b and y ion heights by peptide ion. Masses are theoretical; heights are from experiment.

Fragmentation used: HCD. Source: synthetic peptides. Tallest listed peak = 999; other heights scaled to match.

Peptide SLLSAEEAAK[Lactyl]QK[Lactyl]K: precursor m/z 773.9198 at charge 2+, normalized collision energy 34
147.1128 238 y1+
201.1234 999 b2+
314.2074 243 b3+
347.2289 342 y2+
401.2395 90 b4+
409.2425 27 y6++
472.2766 26 b5+
475.2875 258 y3+
601.3192 19 b6+
673.8618 16 y11++
675.4036 404 y4+
746.4407 455 y5+
801.3989 27 b8+
817.4778 529 y6+
872.4360 23 b9+
946.5204 397 y7+
1075.5630 519 y8+
1146.6001 582 y9+
1200.6107 19 b11+
1233.6321 818 y10+
1346.7162 195 y11+

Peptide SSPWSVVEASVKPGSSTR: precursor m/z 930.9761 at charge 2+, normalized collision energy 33
175.1190 213 y1+
604.3049 554 y6+
702.3781 86 y14++
732.3999 365 y7+
831.4683 170 y8+
843.9441 300 y16++
918.5003 441 y9+
989.5374 545 y10+
1118.5801 687 y11+
1217.6484 999 y12+
1316.7168 251 y13+
1403.7489 418 y14+
1589.8282 129 y15+

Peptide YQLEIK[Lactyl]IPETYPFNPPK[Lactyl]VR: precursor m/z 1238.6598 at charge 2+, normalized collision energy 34
175.1190 125 y1+
292.1292 257 b2+
405.2133 129 b3+
534.2559 105 b4+
571.3562 45 y4+
647.3399 36 b5+
668.4090 307 y5+
782.4519 36 y6+
847.4560 67 b6+
1026.5731 185 y8+
1189.6365 38 y9+
1290.6841 72 y10+
1516.7794 999 y12+
1629.8635 141 y13+
1829.9796 51 y14+

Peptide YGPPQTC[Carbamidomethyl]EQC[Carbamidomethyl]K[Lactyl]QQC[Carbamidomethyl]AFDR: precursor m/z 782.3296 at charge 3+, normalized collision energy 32
175.1190 999 y1+
219.1108 72 y3++
221.0921 70 b2+
290.1459 241 y2+
318.1448 275 b3+
437.2143 302 y3+
462.7032 50 y7++
508.2514 509 y4+
543.2562 621 b5+
644.3038 162 b6+
771.3272 67 y11++
775.3242 326 b12++
804.3345 36 b7+

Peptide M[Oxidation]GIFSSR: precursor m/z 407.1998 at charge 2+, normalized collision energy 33
175.1190 228 y1+
205.0641 194 b2+
248.6293 22 y4++
262.1510 78 y2+
318.1482 131 b3+
349.1830 328 y3+
496.2514 999 y4+
609.3355 176 y5+
666.3569 267 y6+

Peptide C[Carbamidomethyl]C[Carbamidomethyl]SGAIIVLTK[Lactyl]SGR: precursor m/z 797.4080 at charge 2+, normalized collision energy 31
175.1190 999 y1+
232.1404 94 y2+
319.1725 168 y3+
649.2432 84 b6+
733.4203 599 y6+
832.4887 718 y7+
945.5728 480 y8+
1058.6569 334 y9+
1129.6940 127 y10+
1186.7155 177 y11+
1273.7474 500 y12+
1275.6436 36 b11+
1419.6970 74 b13+

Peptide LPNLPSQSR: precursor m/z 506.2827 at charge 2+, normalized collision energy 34
175.1190 118 y1+
211.1441 59 b2+
262.1510 16 y2+
287.6508 43 y5++
325.1870 286 b3+
344.1928 9 y6++
390.2096 20 y3+
438.2711 35 b4+
449.7407 175 y8++
477.2416 83 y4+
574.2944 999 y5+
622.3559 4 b6+
687.3784 215 y6+
801.4213 390 y7+
898.4741 117 y8+

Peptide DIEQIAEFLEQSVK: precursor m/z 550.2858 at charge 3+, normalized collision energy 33
147.1128 448 y1+
229.1183 437 b2+
333.2133 442 y3+
358.1609 362 b3+
461.2718 490 y4+
486.2195 521 b4+
590.3144 981 y5+
599.3035 276 b5+
670.3406 162 b6+
703.3985 999 y6+
850.4669 629 y7+
979.5095 368 y8+
1050.5466 491 y9+

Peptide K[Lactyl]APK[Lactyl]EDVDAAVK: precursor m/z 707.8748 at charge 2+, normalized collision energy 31
147.1128 373 y1+
246.1812 83 y2+
272.1605 313 b2+
317.2183 43 y3+
369.2133 97 b3+
388.2554 82 y4+
456.7373 22 b7++
503.2824 44 y5+
514.2507 34 b8++
523.7719 22 y9++
569.3293 29 b4+
572.2982 999 y10++
585.2878 19 b10++
602.3508 44 y6+
607.8168 17 y11++
698.3719 10 b5+
717.3777 40 y7+
846.4203 166 y8+
912.4673 13 b7+
1027.4943 3 b8+
1046.5364 34 y9+
1098.5314 27 b9+
1143.5892 647 y10+
1169.5685 23 b10+
1214.6263 31 y11+

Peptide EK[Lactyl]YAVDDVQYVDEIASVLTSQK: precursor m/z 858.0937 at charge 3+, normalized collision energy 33
147.1128 255 y1+
181.6053 298 y3++
275.1714 139 y2+
330.1660 317 b2+
362.2034 422 y3+
447.1980 45 b7++
463.2511 684 y4+
493.2293 226 b3+
496.7322 214 b8++
560.7615 61 b9++
564.2664 210 b4+
576.3351 448 y5+
642.2932 93 b10++
663.3348 291 b5+
675.4036 197 y6+
762.4356 633 y7+
778.3618 145 b6+
833.4727 999 y8+
893.3887 802 b7+
946.5568 418 y9+
992.4571 345 b8+
1075.5994 147 y10+
1120.5157 421 b9+
1190.6263 725 y11+
1283.5790 126 b10+
1289.6947 260 y12+
1452.7581 191 y13+

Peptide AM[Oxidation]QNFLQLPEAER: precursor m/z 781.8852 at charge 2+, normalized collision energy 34
175.1190 999 y1+
375.1987 162 y3+
601.2940 614 y5+
714.3781 261 y6+
842.4366 203 y7+
955.5208 377 y8+
1102.5891 213 y9+
1216.6321 174 y10+